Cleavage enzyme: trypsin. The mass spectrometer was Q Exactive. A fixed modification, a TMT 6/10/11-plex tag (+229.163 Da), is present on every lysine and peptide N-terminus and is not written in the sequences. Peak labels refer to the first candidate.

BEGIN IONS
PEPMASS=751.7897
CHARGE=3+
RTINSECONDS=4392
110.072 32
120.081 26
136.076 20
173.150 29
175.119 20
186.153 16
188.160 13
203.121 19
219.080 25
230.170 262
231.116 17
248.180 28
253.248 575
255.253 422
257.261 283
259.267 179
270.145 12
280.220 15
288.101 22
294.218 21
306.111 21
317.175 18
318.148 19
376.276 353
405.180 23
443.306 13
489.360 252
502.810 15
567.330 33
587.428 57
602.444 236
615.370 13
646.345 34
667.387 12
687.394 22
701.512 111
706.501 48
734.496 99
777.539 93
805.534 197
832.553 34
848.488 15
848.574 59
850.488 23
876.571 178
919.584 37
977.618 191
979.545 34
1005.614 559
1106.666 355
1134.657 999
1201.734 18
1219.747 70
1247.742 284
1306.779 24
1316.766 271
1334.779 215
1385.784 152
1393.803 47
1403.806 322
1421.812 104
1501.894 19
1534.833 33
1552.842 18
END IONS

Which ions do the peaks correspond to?
376.28  y1 +K
489.36  y2 +I
602.44  y3 +L
701.51  y4 +V
832.55  y5 +M
919.58  y6 +S
587.43  b1 +K
294.22  b1^2+
734.50  b2 +F
805.53  b3 +A
876.57  b4 +A
1005.61  b5 +E
1134.66  b6 +E
1247.74  b7 +I
1334.78  b8 +S
1421.81  b9 +S
1552.84  b10 +M
615.37  b7-H2O^2+
1316.77  b8-H2O
1403.81  b9-H2O
1534.83  b10-H2O
706.50  a2
777.54  a3
848.57  a4
977.62  a5
1106.67  a6
1219.75  a7
1306.78  a8
1393.80  a9
203.12  internal MV-CO
219.08  internal SM
231.12  internal MV
288.10  internal SSM-H2O
306.11  internal SSM
318.15  internal SMV
405.18  internal SSMV
120.08  Imm-F
230.17  whole tag

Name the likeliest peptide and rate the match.
KFAAEEISSMVLIK
Probability: 99%
Alternatives: none close

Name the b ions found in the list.
b1, b2, b3, b4, b5, b6, b7, b8, b9 and b10.

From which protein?
Heat shock protein hsp70 (hsp70, Q40980, Pisum sativum), residues 116 to 129 (not unique: other genes encoding it, 1).

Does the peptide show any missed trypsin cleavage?
1 missed, following K1.